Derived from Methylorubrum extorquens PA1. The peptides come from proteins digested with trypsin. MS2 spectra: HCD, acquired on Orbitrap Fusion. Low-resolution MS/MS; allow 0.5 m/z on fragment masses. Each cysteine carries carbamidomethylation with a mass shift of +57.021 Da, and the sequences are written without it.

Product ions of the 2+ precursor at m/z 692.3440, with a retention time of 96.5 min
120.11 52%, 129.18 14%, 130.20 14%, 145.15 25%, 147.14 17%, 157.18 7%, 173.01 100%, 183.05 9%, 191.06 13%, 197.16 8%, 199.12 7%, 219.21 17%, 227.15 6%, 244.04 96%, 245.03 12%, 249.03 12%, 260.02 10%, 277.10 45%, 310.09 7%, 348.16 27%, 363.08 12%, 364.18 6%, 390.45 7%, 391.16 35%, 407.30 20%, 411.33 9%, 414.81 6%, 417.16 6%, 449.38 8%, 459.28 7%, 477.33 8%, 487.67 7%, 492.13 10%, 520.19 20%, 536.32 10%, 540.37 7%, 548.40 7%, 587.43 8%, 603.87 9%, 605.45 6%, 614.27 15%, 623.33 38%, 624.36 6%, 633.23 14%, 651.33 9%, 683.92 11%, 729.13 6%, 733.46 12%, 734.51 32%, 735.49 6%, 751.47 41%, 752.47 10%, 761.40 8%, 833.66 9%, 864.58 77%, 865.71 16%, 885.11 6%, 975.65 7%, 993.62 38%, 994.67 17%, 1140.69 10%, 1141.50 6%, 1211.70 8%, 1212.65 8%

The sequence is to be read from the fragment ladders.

The precursor ion at m/z 692.3440 carries charge 2+, so its neutral mass is 1382.673 Da.

From the C-terminus, the y series, with water plus one proton (19.018) as its origin:
y1 147.14: +128.12 = K/Q
y3 407.30: +260.16 = a gap that fits E + M, or F + L/I, or L/I + M(+15.99), or P + Y (order open)
y4 536.32: +129.02 = E
y5 623.33: +87.01 = S
y6 751.47: +128.14 = K/Q
y7 864.58: +113.11 = L/I
y8 993.62: +129.04 = E
y9 1140.69: +147.07 = F
y10 1211.70: +71.01 = A
From the end of the y ladder to the whole peptide (MH+): 171.98 = a gap that fits A + T, or D + G (order open)

Stepping through the b ions from the N-terminus, beginning from a proton (1.007):
b(n) 173.01: +172.00 = a gap that fits A + T, or D + G (order open)
b(n) 244.04: +71.03 = A
b(n) 391.16: +147.12 = F
b(n) 520.19: +129.03 = E
b(n) 633.23: +113.04 = L/I
b(n) 761.40: +128.17 = K/Q

Partial sequence: <gap 172.00>AFEL(K/Q)SE<gap 260.16>(K/Q). Each L may be isoleucine.

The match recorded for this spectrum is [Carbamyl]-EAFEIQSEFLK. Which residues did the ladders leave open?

172.00: [Carbamyl]-E, 172.048 by calculation
260.16: FL, 260.152 by calculation
Its calculated mass is 1382.672 Da, and the precursor gives 1382.673.

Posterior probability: 90%
Fragment ions:
  120.11 Imm-F
  129.18 y1-H2O
  145.15 a1
  147.14 y1
  173.01 b1
  227.15 b2-NH3
  244.04 b2
  363.08 a3
  391.16 b3
  407.30 y3
  492.13 a4
  520.19 b4
  536.32 y4
  623.33 y5
  624.36 y5 isotope
  633.23 b5
  751.47 y6
  752.47 y6 isotope
  761.40 b6
  864.58 y7
  865.71 y7 isotope
  975.65 y8-H2O
  993.62 y8
  994.67 y8 isotope
  1140.69 y9
  1141.50 y9 isotope
  1211.70 y10
  1212.65 y10 isotope